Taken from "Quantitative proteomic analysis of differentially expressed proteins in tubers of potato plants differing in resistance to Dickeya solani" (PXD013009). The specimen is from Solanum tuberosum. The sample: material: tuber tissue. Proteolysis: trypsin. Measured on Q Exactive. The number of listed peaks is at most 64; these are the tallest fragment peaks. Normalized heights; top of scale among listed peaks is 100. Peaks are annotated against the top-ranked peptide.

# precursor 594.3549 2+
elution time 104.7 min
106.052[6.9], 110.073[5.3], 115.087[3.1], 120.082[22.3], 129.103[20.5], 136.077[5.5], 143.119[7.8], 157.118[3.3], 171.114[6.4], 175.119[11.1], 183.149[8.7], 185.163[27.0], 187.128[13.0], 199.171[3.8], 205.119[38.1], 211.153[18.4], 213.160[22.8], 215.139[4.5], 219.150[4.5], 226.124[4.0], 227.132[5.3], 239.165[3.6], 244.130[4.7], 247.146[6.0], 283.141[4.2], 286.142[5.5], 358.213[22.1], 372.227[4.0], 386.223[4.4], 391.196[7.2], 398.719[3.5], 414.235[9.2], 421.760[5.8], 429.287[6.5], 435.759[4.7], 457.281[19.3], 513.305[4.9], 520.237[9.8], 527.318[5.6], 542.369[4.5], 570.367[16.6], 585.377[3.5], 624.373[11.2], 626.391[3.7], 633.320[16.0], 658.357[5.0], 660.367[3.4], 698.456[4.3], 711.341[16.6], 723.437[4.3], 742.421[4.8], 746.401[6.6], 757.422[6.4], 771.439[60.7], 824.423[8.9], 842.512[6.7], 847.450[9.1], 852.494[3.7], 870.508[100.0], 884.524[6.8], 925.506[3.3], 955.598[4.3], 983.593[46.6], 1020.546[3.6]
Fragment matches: y1 +S (106.05), y2 +V (205.12), b2 +LG (171.11), b3 +D (286.14), b4 +K (414.24), b6 +PL (624.37), b7 +F (771.44), b7++ (386.22), b8 +V (870.51), b8++ (435.76), b9 +L (983.59), b5-H2O++ (247.15), b8-H2O (852.49), a2 (143.12), a8 (842.51), a9 (955.60), internal VL-CO (185.16), internal VL (213.16), internal DK (244.13), internal PLF (358.21), internal PLFV (457.28), internal PLFVL (570.37), Imm-F (120.08)
Suggested sequence: LGDKPLFVLVS
Match confidence: 99%
PTMs: none
Elemental formula: C57H94N12O15
Theoretical neutral mass: 1186.6962 Da
Error: -0.8 ppm
Matched intensity: 62%
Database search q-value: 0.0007
Precursor neutral mass: 1186.695 Da
Likely interfering peptide: GPVREGDILTLLESER [z=3] - y1 (175.12), y3 (391.20), y4 (520.24), y5 (633.32), b7 (711.34), y6 (746.40), b8 (824.42), y7 (847.45)